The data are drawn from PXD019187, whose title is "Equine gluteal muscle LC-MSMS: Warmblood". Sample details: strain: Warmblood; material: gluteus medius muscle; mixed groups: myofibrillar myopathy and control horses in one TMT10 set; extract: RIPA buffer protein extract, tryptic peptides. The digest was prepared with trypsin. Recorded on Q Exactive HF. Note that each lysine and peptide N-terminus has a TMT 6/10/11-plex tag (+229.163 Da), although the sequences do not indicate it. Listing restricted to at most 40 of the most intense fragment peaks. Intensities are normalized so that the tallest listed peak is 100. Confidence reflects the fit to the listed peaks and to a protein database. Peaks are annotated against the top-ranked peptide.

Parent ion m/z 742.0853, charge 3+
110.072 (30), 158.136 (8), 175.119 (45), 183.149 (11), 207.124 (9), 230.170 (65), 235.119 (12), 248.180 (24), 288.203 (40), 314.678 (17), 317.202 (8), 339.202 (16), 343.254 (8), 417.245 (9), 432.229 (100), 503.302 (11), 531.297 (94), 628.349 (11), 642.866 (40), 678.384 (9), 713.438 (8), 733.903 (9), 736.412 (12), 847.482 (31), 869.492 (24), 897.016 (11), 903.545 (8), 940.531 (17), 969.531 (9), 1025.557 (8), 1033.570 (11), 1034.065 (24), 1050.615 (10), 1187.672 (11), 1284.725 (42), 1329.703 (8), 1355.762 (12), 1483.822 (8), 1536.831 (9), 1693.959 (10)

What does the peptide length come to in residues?
The peptide is 15 residues long.

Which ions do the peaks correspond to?
y1 +R = 175.119 | y2 +L = 288.203 | y3 +E = 417.245 | y5 +KE = 903.545 | y6 +F = 1050.615 | y7 +H = 1187.672 | y8 +P = 1284.725 | y8++ = 642.866 | y9 +A = 1355.762 | y9++ = 678.384 | y10 +Q = 1483.822 | y12 +PI = 1693.959 | y12++ = 847.482 | y13++ +V = 897.016 | b1 +S = 317.202 | b2 +D = 432.229 | b3 +V = 531.297 | b4 +P = 628.349 | b6 +IQ = 869.492 | b7 +A = 940.531 | y10-NH3++ = 733.903 | a3 = 503.302 | prec-NH3+++ = 736.412 | PH-CO internal = 207.124 | PH internal = 235.119 | PIQ internal = 339.202 | imm H = 110.072 | intact tag = 230.170

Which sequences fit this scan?
* SDVPIQAPHFKEELR - 0.99

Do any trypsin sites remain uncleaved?
Cleavage was missed after K11, for a total of 1.